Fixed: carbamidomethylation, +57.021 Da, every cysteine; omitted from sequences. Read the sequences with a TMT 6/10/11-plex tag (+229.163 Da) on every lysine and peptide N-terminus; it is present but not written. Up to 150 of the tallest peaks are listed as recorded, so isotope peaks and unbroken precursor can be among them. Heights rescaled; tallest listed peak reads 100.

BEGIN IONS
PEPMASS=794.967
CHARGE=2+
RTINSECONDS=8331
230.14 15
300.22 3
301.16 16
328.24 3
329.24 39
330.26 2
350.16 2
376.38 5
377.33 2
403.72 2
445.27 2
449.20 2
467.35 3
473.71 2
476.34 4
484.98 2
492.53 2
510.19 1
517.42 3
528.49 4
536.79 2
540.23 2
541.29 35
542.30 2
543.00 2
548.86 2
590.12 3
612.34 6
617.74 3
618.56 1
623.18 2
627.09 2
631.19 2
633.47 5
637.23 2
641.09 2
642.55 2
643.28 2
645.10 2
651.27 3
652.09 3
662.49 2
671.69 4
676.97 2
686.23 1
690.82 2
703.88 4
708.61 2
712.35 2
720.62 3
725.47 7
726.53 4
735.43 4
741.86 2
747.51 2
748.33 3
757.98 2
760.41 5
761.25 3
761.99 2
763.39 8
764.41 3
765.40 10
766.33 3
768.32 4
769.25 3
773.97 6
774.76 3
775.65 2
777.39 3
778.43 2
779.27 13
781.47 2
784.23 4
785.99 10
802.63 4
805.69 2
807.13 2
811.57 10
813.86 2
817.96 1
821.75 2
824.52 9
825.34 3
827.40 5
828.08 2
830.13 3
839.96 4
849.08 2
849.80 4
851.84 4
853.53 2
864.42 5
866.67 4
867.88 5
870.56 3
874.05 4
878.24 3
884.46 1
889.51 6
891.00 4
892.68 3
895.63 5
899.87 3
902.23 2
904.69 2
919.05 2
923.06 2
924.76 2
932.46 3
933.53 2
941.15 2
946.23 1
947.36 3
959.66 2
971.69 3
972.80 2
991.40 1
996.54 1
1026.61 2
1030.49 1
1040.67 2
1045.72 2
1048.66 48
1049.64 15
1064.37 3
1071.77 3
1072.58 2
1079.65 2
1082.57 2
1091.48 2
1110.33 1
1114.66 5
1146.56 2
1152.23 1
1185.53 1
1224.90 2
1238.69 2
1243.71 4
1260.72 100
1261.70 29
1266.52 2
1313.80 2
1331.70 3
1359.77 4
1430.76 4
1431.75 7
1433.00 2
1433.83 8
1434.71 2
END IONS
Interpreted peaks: 517.42 y4; 765.40 y6; 864.42 y7; 1048.66 y9; 1260.72 y11; 329.24 b1; 541.29 b3; 612.34 b4; 725.47 b5; 824.52 b6; 971.69 b7; 1243.71 y11-NH3; 301.16 a1; 785.99 precursor-H2O(2+); 542.30 b3+i; 726.53 b5+i; 766.33 y6+i; 825.34 b6+i; 972.80 b7+i; 1049.64 y9+i; 1261.70 y11+i
Likeliest peptide: VPDALVFTIQTR, firm, 99%
Mods: only the fixed ones
Calculated mass: 1587.9187 Da
From protein: 2'-5'-oligoadenylate synthase-like protein (OASL, Q15646)
Position in protein: 132-143
Protein's organism: Homo sapiens
Observed mass: 1587.919 Da
Order not shown by the fragments: P2-D3, I9-R12

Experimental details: The sample material stems from Homo sapiens. Reduction with DTT, chloroacetamide alkylation, trypsin digestion, C18 desalting, TMT10plex labeling, pooled, high-pH reversed-phase fractionation into 8 fractions; nano-LC C18 50 cm, Orbitrap Fusion, multinotch SPS-MS3 quantitation. Protein cleavage by trypsin. MS/MS on Orbitrap Fusion, fragmentation by CID. Fragment masses are of low resolution, good to about 0.5 m/z.